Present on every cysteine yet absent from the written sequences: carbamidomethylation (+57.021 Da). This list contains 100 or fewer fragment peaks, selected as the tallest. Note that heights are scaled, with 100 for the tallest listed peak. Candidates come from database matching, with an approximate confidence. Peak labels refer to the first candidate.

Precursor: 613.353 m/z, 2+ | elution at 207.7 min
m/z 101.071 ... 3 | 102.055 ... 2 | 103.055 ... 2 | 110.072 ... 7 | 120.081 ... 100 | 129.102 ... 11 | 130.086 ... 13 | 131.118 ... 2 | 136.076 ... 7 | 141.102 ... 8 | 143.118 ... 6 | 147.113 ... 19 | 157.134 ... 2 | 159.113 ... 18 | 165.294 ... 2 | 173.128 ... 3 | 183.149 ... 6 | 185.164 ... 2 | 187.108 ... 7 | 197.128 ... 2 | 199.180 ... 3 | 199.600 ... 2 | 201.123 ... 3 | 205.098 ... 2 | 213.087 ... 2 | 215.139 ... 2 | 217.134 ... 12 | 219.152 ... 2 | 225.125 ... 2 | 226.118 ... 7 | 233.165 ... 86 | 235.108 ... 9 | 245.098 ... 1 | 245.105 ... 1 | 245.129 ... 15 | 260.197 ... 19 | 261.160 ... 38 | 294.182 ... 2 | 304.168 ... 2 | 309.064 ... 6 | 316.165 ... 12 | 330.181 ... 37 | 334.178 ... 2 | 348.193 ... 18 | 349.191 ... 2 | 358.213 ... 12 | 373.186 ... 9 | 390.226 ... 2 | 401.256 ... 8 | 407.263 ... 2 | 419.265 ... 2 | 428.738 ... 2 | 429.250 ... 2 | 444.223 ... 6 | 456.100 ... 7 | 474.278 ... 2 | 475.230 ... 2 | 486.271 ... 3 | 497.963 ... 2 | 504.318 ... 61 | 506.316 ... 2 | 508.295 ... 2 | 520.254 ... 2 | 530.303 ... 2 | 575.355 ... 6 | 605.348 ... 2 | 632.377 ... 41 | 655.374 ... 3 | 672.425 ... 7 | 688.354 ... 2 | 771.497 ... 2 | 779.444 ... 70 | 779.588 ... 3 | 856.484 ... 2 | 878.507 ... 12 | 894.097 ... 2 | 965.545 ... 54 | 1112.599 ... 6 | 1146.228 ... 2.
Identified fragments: y1 +K (147.113) | y2 +L (260.197) | y3 +F (407.263) | y4 +P (504.318) | y5 +A (575.355) | y6 +G (632.377) | y7 +F (779.444) | y7(2+) (390.226) | y8 +V (878.507) | y9 +S (965.545) | b2 +LF (261.160) | b3 +S (348.193) | y1-18 (129.102) | y1-17 (130.086) | b3-18 (330.181) | b4-18 (429.250) | a2 (233.165) | int(SV-28) (159.113) | int(SV) (187.108) | int(FG) (205.098) | int(PF-28) (217.134) | int(GAP) (226.118) | int(FS) (235.108) | int(PF) (245.129) | int(VFG) (304.168) | int(APF) (316.165) | int(FSV) (334.178) | int(PFL) (358.213) | int(FGAP) (373.186) | F immonium (120.081)
Proposed peptide: LFSVFGAPFLK
ID confidence: high, 99%
Also possible: none in contention
Formula: C63H92N12O13
Monoisotopic mass: 1224.6907 Da
Matched intensity: 82%
From protein: Liver carboxylesterase 1 (CES1, P23141)
Protein positions: 472-482

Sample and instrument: Organism(s): Homo sapiens. Recorded for this sample: method: Q Exactive, LC-MS/MS. Tandem mass spectra were obtained by HCD.